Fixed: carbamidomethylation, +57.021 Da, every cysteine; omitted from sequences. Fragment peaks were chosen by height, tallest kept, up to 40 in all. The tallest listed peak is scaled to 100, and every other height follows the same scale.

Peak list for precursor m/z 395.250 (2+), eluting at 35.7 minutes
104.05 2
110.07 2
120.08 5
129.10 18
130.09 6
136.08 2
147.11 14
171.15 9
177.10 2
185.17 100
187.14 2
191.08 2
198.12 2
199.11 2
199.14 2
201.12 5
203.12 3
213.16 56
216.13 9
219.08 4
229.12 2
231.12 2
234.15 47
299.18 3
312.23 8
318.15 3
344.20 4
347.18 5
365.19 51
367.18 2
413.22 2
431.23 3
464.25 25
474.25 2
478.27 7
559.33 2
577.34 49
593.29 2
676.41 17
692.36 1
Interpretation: IVIVMSK 0.99
Modified residues: none | Formula: C36H68N8O9S | Monoisotopic mass: 788.4830 Da
Peaks accounted for: 185.17 is a2; 213.16 is b2; 365.19 is y3; 577.34 is y5; 234.15 is y2; 464.25 is y4; 129.10 is y1-H2O; 676.41 is y6; 147.11 is y1; 216.13 is y2-H2O; 312.23 is internal-VIV; 130.09 is y1-NH3; 347.18 is y3-H2O; 344.20 is internal-IVM; 219.08 is internal-MS; 431.23 is internal-IVMS; 318.15 is internal-VMS; 203.12 is internal-VM-CO; 104.05 is M immonium; 231.12 is internal-VM; 559.33 is y5-H2O; 191.08 is internal-MS-CO

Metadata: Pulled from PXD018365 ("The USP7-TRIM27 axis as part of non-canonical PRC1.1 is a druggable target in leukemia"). This sample is of Homo sapiens origin. Conditions of this sample: strain: K562; genotype: expressing GFP-RING1B; treatment: vehicle (DMSO); extract: GFP-Trap pull-down. Proteolysis: trypsin. Acquisition: HCD on Q Exactive.